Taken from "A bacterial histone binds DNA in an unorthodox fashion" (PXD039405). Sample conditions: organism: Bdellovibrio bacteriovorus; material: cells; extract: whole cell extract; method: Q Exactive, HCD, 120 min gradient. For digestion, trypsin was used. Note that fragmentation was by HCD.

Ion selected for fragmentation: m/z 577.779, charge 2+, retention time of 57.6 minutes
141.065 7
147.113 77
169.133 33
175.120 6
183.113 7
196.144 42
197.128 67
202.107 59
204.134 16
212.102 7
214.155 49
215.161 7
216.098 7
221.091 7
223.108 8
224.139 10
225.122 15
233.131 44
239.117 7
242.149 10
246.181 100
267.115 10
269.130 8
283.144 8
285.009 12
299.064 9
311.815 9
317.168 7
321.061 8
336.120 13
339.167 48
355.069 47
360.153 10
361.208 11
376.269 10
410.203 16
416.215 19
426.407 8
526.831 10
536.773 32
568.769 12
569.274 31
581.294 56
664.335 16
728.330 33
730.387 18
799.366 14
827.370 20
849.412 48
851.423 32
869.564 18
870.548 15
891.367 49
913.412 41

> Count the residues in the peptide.
The peptide is 10 residues long.

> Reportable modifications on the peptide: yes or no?
Yes, it carries oxidation on M5.

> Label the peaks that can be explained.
[(147.113, "y(1)+"), (214.155, "a(2)+"), (221.091, "int(GY)"), (224.139, "b(2)-H2O+"), (225.122, "b(2)-NH3+"), (242.149, "b(2)+"), (246.181, "y(2)+"), (336.120, "int(GYD)"), (339.167, "b(3)-NH3+"), (361.208, "y(3)+"), (410.203, "b(4)-NH3+"), (568.769, "parent-H2O++"), (569.274, "parent-NH3++"), (581.294, "y(5)+"), (664.335, "y(6)-CH4SO+"), (728.330, "y(6)+"), (799.366, "y(7)+"), (849.412, "y(8)-CH4SO+"), (891.367, "b(8)-H2O+"), (913.412, "y(8)+")]

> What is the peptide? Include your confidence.
QLNAM[Oxidation]GYDVK
Assignment confidence: 99%

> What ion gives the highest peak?
You are looking at y(2)+ at m/z 246.181, which corresponds to the last 2 residues (VK), charge 1+.

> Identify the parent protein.
Glutathione hydrolase proenzyme (ggt, Q6MHR2, Bdellovibrio bacteriovorus), residues 535 to 544.

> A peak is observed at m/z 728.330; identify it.
m/z 728.330 is due to y(6)+, that is, the last 6 residues (MGYDVK), charge 1+.